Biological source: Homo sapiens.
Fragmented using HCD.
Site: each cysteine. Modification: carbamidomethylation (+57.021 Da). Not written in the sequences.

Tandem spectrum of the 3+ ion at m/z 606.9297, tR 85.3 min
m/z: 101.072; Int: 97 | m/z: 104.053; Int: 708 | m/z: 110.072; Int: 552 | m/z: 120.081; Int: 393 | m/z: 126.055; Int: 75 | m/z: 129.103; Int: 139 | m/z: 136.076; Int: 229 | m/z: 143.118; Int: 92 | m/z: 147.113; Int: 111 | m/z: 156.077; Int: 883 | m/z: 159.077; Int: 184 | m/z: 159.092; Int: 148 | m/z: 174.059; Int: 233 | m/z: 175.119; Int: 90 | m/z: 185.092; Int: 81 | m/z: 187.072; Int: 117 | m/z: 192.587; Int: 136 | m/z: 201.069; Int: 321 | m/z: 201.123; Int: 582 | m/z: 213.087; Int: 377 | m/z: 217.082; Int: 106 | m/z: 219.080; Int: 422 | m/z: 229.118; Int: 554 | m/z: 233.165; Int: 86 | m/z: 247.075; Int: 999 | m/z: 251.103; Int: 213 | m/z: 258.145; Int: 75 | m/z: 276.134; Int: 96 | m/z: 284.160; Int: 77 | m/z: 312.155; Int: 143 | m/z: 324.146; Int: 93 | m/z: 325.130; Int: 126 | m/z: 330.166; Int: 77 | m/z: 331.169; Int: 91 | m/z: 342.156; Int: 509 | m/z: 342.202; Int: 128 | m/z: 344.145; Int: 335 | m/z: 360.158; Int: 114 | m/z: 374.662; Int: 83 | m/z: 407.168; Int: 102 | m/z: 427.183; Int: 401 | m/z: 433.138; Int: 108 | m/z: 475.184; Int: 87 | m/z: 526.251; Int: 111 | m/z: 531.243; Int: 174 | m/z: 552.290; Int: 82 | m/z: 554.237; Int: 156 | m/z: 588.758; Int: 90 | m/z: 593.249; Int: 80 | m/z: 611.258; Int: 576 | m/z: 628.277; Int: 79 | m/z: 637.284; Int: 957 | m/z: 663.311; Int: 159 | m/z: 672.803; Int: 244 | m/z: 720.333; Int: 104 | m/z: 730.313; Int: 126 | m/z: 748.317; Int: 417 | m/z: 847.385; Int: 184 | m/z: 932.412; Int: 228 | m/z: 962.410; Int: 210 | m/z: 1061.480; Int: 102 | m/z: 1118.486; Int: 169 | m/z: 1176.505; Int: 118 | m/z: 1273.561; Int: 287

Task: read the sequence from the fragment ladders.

The neutral mass of the precursor (m/z 606.9297, 3+) is 1817.767 Da.

y ladder as read from the C-terminus, with water plus a proton (19.018) as the base:
y1 156.077: +137.059 = H
y2 342.156: +186.079 = W
y4 554.237: +212.081 = a gap, perhaps D + P
y5 611.258: +57.021 = G
y6 748.317: +137.059 = H
y7 847.385: +99.068 = V
y8 962.410: +115.025 = D
y9 1061.480: +99.070 = V
y10 1176.505: +115.025 = D
y11 1273.561: +97.056 = P
Difference between MH+ and the last y ion: 545.21 = a gap (residues unknown)

b-ion series, N-terminus onward, starting at 1.007 (a proton):
b2 247.075: +246.068 = a gap, perhaps D + M
b3 360.158: +113.083 = L/I
b4 475.184: +115.026 = D

From b 475.184, y 1273.561 and the neutral mass: 71.04 = A

What the steps support is [gap 246.068]LDAPDVDVHG[gap 212.081]WH; they leave the rest open. Any L could be I.

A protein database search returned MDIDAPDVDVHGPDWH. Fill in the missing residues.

MD weighs 246.067, for the gap of 246.068.
PD weighs 212.080, for the gap of 212.081.
Calculated mass 1817.768 Da; observed 1817.767 Da.

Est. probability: 99%
Peak assignments:
M immonium 104.053
H immonium 110.072
y1 156.077
internal DA-CO 159.077
W immonium 159.092
internal PD-CO 185.092
internal DA 187.072
internal DI-CO 201.123
internal PD 213.087
a2 219.080
internal DI 229.118
b2 247.075
internal PDV 312.155
y2-H2O 324.146
y2 342.156
internal DID 344.145
b3 360.158
y6^2+ 374.662
internal HGPD 407.168
internal PDVD 427.183
b4 475.184
internal PDVDV 526.251
y9^2+ 531.243
y4 554.237
y10^2+ 588.758
y5-H2O 593.249
y5 611.258
y11-H2O^2+ 628.277
y11^2+ 637.284
internal PDVDVH 663.311
y12^2+ 672.803
y13^2+ 730.313
y6 748.317
y7 847.385
y8 962.410
y9 1061.480
y10 1176.505
y11 1273.561